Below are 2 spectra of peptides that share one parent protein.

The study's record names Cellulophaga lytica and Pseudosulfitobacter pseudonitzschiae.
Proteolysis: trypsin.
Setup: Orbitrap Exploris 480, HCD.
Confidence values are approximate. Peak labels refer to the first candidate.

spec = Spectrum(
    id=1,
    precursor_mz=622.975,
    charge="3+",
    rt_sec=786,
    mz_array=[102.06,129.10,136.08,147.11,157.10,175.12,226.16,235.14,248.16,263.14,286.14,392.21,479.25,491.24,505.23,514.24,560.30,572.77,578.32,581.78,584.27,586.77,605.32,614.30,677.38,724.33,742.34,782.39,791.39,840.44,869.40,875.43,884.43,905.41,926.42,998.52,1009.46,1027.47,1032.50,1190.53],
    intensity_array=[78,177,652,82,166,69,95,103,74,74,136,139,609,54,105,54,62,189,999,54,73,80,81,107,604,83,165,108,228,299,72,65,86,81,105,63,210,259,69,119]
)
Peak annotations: E immonium = 102.06, a2 = 129.10, Y immonium = 136.08, y1 = 147.11, b2 = 157.10, PK internal = 226.16, YV-CO internal = 235.14, y2 = 248.16, YV internal = 263.14, b3 = 286.14, y4 = 392.21, y5 = 479.25, b10-H2O++ = 505.23, b10++ = 514.24, y6-H2O = 560.30, y6 = 578.32, PKNED internal = 584.27, b11-H2O++ = 586.77, y7 = 677.38, y15-H2O++ = 782.39, y15++ = 791.39, y8 = 840.44, b8 = 869.40, y17-H2O++ = 875.43, y17++ = 884.43, b9 = 926.42, y10 = 998.52, b10-H2O = 1009.46, b10 = 1027.47, b11 = 1190.53
ID: VGEPKNEDGTYVVSGSTK (99%)

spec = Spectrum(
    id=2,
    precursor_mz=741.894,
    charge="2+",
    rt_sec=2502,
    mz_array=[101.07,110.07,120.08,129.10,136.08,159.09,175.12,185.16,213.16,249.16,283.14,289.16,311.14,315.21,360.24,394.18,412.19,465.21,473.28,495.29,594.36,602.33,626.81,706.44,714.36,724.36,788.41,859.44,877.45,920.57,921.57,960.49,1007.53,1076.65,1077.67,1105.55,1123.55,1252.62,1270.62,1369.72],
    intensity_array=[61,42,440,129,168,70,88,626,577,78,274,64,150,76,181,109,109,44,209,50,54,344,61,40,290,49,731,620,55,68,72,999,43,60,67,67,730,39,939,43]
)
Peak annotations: F immonium = 120.08, Y immonium = 136.08, W immonium = 159.09, y1 = 175.12, a2 = 185.16, b2 = 213.16, FY-CO internal = 283.14, y2 = 289.16, FY internal = 311.14, FYT-H2O internal = 394.18, FYT internal = 412.19, y4 = 473.28, y5 = 602.33, y10-H2O++ = 626.81, y6 = 788.41, y7 = 859.44, y8 = 960.49, y9 = 1123.55, y10-H2O = 1252.62, y10 = 1270.62
ID: LVFYTAWEIANR (99%)

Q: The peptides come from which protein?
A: Peptidase M28 (Celly_3141, F0RE03, Cellulophaga lytica).

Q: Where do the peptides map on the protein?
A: VGEPKNEDGTYVVSGSTK (165-182), LVFYTAWEIANR (498-509).

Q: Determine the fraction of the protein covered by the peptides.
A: They account for 30 of the protein's 520 residues (6%).